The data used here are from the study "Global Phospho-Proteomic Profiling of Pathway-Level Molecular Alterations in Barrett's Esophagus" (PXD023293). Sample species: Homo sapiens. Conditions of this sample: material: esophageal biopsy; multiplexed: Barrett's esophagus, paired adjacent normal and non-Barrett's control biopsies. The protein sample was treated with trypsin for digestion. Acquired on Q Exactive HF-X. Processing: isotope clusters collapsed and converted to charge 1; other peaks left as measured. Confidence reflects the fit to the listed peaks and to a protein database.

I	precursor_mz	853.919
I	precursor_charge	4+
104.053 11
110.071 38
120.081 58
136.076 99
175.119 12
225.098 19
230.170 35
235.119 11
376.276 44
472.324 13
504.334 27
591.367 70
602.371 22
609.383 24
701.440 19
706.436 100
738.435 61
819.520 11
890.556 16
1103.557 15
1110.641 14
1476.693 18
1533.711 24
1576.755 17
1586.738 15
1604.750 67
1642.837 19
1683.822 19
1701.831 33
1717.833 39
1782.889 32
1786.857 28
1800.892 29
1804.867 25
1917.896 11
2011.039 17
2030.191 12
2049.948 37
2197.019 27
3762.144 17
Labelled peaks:
mz,ion
104.053,immonium M
110.071,immonium H
120.081,immonium F
136.076,immonium Y
225.098,b2
230.170,whole tag
376.276,y1
504.334,y2
591.367,y3
738.435,y4
1103.557,y7
1476.693,b12
1533.711,b13
1576.755,a14
1586.738,b14-H2O
1604.750,b14
1717.833,b15
1786.857,b16-H2O
1804.867,b16
1917.896,b17-H2O
2049.948,b18
2197.019,b19
Top candidate: HSTGGTNK[TMT6plex]DYADGAISMNFLDSYFSQK[TMT6plex] 0.99
Mods: a TMT 6/10/11-plex tag on K8 and a TMT 6/10/11-plex tag on K27; Elemental formula: C144[13C]8H228N36[15N]2O49S; Calculated monoisotopic mass: 3411.6447 Da; Intensity explained: 65%; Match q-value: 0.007; From protein: Desmoglein-3 (DSG3, P32926); Position in protein: 770-796; Taxon: Homo sapiens; Observed mass: 3411.647 Da; Order not fixed by the main ion series: H1-S2, T3-D12, M17-N18, D21-Y23